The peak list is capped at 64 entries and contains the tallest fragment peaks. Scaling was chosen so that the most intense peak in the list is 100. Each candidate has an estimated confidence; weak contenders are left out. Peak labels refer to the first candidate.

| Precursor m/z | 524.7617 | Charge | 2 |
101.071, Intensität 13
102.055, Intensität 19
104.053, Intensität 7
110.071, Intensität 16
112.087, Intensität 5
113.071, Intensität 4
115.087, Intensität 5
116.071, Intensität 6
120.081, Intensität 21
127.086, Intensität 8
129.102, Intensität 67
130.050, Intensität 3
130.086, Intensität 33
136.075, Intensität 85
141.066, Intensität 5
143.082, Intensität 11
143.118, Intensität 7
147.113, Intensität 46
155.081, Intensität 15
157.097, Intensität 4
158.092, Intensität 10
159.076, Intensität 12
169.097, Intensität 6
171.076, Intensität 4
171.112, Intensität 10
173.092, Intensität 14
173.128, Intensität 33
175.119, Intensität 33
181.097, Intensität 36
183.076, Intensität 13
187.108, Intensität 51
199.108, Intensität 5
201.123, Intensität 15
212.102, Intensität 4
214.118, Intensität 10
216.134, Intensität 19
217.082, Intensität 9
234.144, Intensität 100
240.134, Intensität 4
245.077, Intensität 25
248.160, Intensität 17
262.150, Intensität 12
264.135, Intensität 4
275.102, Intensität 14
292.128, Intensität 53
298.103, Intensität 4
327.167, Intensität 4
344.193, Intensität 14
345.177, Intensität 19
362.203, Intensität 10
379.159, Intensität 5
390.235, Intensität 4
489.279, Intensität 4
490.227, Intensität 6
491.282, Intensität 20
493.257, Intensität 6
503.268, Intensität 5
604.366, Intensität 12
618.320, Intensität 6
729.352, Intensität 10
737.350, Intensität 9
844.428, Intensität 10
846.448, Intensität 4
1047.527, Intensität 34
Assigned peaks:
y1 +K 147.113
y2 +T 248.160
y4 +AA 390.235
y5 +T 491.282
y6 +I 604.366
y1-H2O 129.102
y1-NH3 130.086
b2-H2O 183.076
b3-H2O 298.103
a1 102.055
a2 173.092
Match: EADEITAATK (99%)
Modifications: none | Monoisotopic mass: 1047.5084 Da | Share of listed intensity explained: 23% | Precursor neutral mass: 1047.509 Da

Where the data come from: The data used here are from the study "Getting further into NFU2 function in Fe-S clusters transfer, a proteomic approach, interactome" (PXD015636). Material from Arabidopsis thaliana was analysed. Sample details: material: aerial tissues of seedlings; time: 2 weeks old; extract: anti-GFP co-immunoprecipitation after formaldehyde crosslinking. Proteins were subjected to digestion with trypsin. Which instrument? Q Exactive. Fragment peaks have been charge-reduced to 1+ wherever their charge could be determined.